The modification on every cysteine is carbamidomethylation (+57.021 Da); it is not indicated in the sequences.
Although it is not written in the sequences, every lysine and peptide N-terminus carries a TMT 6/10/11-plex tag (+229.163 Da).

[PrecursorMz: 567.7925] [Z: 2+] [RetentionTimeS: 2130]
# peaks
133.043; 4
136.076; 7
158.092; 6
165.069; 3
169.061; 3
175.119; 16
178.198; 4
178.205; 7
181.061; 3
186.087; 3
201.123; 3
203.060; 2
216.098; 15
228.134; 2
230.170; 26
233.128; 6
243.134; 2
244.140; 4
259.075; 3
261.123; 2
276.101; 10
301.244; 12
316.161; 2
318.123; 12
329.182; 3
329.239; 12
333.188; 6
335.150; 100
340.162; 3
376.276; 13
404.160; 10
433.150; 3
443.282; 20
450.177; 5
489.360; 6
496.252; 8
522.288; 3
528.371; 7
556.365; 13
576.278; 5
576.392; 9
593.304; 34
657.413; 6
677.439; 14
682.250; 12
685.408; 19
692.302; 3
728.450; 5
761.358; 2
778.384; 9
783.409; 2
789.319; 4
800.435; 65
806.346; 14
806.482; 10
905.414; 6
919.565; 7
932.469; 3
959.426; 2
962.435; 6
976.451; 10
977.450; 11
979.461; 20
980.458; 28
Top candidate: VNLEDCR, probability 0.99
Modified residues: only the fixed ones | Precursor mass error: +0.2 ppm | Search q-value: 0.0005 | Protein match: Interferon-induced 35 kDa protein homolog (Ifi35, Q9D8C4) | Residues: 102-108 | Protein's organism: Mus musculus | Order not shown by the fragments: none
What each peak is: imm(C(cam)) = 133.043; y(1)-NH3 = 158.092; y(1) = 175.119; int(NL) = 228.134; tag ion = 230.170; int(LE) = 243.134; a(1) = 301.244; y(2)-NH3 = 318.123; b(1) = 329.239; y(2) = 335.150; y(3)-NH3 = 433.150; b(2) = 443.282; y(3) = 450.177; a(3) = 528.371; b(3) = 556.365; a(4) = 657.413; b(4) = 685.408; y(5) = 692.302; b(5)-NH3 = 783.409; y(6)-NH3 = 789.319; b(5) = 800.435; y(6) = 806.346

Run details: Source species: Mus musculus. The sample: run type: fraction series; material: liver; genotype: Hlcs floxed; time: 24 h fasted; tmt mix: eGFP-injected control and iCre-injected Hlcs liver knockout; fraction: 22. The proteins underwent trypsin digestion. Peptides were fragmented with HCD and the spectra were recorded on Orbitrap Fusion Lumos.